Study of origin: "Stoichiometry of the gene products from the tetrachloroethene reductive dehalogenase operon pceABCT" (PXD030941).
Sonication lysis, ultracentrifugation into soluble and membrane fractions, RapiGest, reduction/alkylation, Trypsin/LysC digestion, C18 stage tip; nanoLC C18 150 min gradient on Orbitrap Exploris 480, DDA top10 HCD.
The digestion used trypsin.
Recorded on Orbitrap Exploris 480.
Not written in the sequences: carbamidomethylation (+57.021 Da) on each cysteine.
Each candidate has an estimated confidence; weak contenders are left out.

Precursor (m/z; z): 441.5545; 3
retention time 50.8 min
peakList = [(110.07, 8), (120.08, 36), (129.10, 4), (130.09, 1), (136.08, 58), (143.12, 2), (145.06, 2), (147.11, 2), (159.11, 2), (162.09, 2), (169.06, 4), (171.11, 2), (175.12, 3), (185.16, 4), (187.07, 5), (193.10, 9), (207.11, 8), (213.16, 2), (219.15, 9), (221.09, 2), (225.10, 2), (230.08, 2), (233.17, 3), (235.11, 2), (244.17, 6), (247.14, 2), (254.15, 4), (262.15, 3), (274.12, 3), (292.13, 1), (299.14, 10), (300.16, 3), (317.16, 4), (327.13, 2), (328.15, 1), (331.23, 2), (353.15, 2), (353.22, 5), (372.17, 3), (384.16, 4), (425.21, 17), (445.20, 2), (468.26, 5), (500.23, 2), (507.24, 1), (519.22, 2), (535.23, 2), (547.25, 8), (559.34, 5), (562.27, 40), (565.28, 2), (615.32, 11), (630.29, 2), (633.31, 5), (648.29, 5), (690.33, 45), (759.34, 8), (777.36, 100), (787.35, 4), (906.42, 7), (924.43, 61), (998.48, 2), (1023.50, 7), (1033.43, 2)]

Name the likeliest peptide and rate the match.
1) EGLVFSGAHYSR (prob. 0.99)

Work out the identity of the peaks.
110.07: imm. H
120.08: imm. F
136.08: imm. Y
143.12: GL-28 internal
145.06: SG internal
169.06: b2-18
171.11: GL internal
175.12: y1
185.16: LV-28 internal
187.07: b2
207.11: FS-28 internal
213.16: LV internal
219.15: VF-28 internal
235.11: FS internal
247.14: VF internal
262.15: y2
274.12: FSG-18 internal
292.13: FSG internal
300.16: b3
317.16: y5^2
353.15: SGAH internal
372.17: AHY internal
425.21: y3
562.27: y4
633.31: y5
690.33: y6
777.36: y7
906.42: y8-18
924.43: y8
1023.50: y9
Likely also present: YYGYYFSHPK, charge 3, m/z 442.21; its peaks: y1 147.11, y2 244.17, b2 327.13, b3 384.16, y4 468.26, y5 615.32, y8 998.48